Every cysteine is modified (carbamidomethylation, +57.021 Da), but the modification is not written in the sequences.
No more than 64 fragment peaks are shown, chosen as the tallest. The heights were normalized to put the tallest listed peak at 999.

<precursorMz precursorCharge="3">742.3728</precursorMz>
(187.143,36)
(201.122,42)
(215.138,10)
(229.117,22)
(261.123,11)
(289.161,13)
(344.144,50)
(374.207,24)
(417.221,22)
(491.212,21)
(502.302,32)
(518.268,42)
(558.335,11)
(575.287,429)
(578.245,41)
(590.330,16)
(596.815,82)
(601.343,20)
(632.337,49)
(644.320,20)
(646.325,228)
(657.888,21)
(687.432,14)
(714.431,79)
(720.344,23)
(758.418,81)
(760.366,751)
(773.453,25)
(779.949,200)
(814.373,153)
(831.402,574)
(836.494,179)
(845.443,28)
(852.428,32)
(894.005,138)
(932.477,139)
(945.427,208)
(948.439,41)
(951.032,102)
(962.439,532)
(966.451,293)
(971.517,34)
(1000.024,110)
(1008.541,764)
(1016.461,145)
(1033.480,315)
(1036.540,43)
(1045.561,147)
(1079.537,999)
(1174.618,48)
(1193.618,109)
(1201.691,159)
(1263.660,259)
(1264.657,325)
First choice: DLDFSKPYILAMANAGTQGGR - 0.99
Modifications: none; Elemental formula: C97H153N27O31S; Share of listed intensity explained: 71%; Bonds covered: 15 of 20; Protein match: Peptidyl-prolyl cis-trans isomerase (CMN_00010, A0AAI8ZFK2); Position in protein: 95-115; Organism: Clavibacter nebraskensis; Measured neutral mass: 2224.097 Da
Peak assignments: {"201.122": "a2", "229.117": "b2", "261.123": "int(PY)", "289.161": "y3", "344.144": "b3", "374.207": "int(PYI)", "417.221": "y4", "491.212": "b4", "502.302": "int(KPYI)", "518.268": "y5", "575.287": "y6", "578.245": "b5", "596.815": "b10^2", "632.337": "b11^2", "646.325": "y7", "760.366": "y8", "814.373": "y9-17", "831.402": "y9", "932.477": "y18-18^2", "945.427": "y10-17", "948.439": "b8-18", "962.439": "y10", "966.451": "b8", "1016.461": "y11-17", "1033.480": "y11", "1079.537": "b9", "1174.618": "b10-18", "1263.660": "b11", "1264.657": "b11 iso1"}

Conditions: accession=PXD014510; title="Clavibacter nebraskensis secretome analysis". The analysed material came from Clavibacter nebraskensis NCPPB 2581. Cells removed by centrifugation and filtration; filtrate concentrated (10 kDa), TCA-acetone precipitation, reduction, alkylation, dialysis, trypsin digestion, C18 desalting; nanoLC (C18, 120 min gradient) Q Exactive. Conditions of this sample: material: bacterial secretome; strain: DOAB232 (weakly aggressive); medium: tomato xylem sap (non-host). Protease: trypsin. Instrument used: Q Exactive.